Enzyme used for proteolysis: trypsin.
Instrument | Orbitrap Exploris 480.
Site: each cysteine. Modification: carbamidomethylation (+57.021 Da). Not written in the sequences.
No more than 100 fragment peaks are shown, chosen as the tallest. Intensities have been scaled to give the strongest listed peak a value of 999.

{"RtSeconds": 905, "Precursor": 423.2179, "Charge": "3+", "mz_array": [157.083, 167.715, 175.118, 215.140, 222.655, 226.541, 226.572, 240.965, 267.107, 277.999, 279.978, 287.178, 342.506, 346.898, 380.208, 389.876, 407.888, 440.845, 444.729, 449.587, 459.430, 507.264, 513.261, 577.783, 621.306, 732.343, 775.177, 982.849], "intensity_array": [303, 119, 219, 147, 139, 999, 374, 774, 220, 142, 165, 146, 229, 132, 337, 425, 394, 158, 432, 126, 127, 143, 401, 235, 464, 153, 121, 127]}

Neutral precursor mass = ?
M = (m/z − 1.00728) × 3 = 1266.632 Da.

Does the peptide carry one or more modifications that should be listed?
None.

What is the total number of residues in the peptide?
The peptide is 10 residues long.

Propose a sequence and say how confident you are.
IEHEADELRR, probability 0.99

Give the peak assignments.
175.12  y1
215.14  a2
222.66  y3++
287.18  y4++
342.51  y8+++
380.21  y6++
444.73  y7++
513.26  y8++
577.78  y9++